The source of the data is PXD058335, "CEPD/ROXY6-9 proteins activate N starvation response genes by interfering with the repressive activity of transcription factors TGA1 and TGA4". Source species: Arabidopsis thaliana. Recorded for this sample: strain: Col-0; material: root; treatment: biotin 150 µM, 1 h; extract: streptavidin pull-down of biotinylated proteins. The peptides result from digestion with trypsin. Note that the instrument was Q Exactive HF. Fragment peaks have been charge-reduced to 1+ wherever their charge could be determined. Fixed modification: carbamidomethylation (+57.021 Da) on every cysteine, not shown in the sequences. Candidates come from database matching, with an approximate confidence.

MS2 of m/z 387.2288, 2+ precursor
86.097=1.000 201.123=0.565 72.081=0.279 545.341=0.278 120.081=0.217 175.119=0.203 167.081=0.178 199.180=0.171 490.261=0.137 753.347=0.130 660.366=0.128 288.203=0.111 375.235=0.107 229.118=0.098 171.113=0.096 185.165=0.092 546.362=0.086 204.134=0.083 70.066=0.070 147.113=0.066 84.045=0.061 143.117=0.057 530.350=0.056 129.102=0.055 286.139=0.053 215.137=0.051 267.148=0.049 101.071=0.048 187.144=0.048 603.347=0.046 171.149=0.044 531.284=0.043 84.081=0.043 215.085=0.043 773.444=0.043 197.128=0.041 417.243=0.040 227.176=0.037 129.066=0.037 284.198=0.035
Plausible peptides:
  DLGIVTR, 0.45
  IDGSIIR, 0.05
  IDGSLLR, 0.05
Precursor neutral mass: 772.443 Da
Fragment assignments (top candidate):
86.097=1.000[imm. L/I] 201.123=0.565[a(2)] 72.081=0.279[imm. V] 545.341=0.278[y(5)] 120.081=0.217[?] 175.119=0.203[y(1)] 167.081=0.178[?] 199.180=0.171[?] 490.261=0.137[?] 753.347=0.130[?] 660.366=0.128[?] 288.203=0.111[?] 375.235=0.107[y(3)] 229.118=0.098[b(2)] 171.113=0.096[LG internal] 185.165=0.092[?] 546.362=0.086[?] 204.134=0.083[?] 70.066=0.070[?] 147.113=0.066[?] 84.045=0.061[?] 143.117=0.057[LG-CO internal] 530.350=0.056[?] 129.102=0.055[?] 286.139=0.053[b(3)] 215.137=0.051[?] 267.148=0.049[?] 101.071=0.048[?] 187.144=0.048[?] 603.347=0.046[?] 171.149=0.044[?] 531.284=0.043[?] 84.081=0.043[?] 215.085=0.043[?] 773.444=0.043[?] 197.128=0.041[?] 417.243=0.040[?] 227.176=0.037[?] 129.066=0.037[?] 284.198=0.035[LGI internal]